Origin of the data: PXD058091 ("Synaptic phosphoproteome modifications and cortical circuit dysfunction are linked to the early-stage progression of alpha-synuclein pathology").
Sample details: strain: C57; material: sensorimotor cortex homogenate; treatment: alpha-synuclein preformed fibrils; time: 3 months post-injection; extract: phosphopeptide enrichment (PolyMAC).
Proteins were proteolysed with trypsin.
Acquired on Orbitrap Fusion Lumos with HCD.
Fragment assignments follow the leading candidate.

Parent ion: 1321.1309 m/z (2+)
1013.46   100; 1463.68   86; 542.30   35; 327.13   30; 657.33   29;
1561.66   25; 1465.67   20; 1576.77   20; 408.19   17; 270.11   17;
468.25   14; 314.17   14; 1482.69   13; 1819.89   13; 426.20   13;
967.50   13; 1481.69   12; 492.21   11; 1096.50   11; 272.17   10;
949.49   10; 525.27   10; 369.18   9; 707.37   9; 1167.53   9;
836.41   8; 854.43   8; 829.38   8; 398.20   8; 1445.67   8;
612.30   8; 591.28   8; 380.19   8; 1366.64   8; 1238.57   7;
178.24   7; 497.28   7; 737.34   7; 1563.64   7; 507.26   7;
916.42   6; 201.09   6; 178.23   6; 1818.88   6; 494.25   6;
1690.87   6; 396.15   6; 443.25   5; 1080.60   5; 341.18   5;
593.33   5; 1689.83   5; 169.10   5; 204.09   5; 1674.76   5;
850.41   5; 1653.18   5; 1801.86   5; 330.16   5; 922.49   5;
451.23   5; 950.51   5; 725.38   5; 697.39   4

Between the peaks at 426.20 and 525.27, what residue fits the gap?
The match is valine (V): gap 99.07, residue mass 99.07.

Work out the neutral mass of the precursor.
From (m/z − 1.00728) × 2 we get 2640.247 Da.

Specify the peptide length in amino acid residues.
A total of 27 residues.

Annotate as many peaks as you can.
int(AP) at 169.10; int(PGD) at 270.11; y2 at 272.17; int(DVV) at 314.17; b4 at 327.13; int(SIE) at 330.16; int(PGDV) at 369.18; a5 at 398.20; b5-H2O at 408.19; b5 at 426.20; int(SIEI) at 443.25; int(PGDVV) at 468.25; b6-H2O at 507.26; b6 at 525.27; y5 at 542.30; b7 at 612.30; y6 at 657.33; a8 at 697.39; b8-H2O at 707.37; b8 at 725.38; y8 at 829.38; b9-H2O at 836.41; b9 at 854.43; y9 at 916.42; b10-H2O at 949.49; b10 at 967.50; y10 at 1013.46; b11 at 1080.60; y11-H3PO4 at 1096.50; y12-H3PO4 at 1167.53; y13-H3PO4 at 1238.57; y15-H3PO4 at 1366.64; y16-H3PO4 at 1463.68; y16 at 1561.66; y17-H3PO4 at 1576.77; y17 at 1674.76; y19-H3PO4 at 1818.88

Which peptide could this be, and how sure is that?
GPGDVVSIEILPGAAAT[+79.9663]PSGDDAQAPR
ID confidence: 99%
Alternatives: -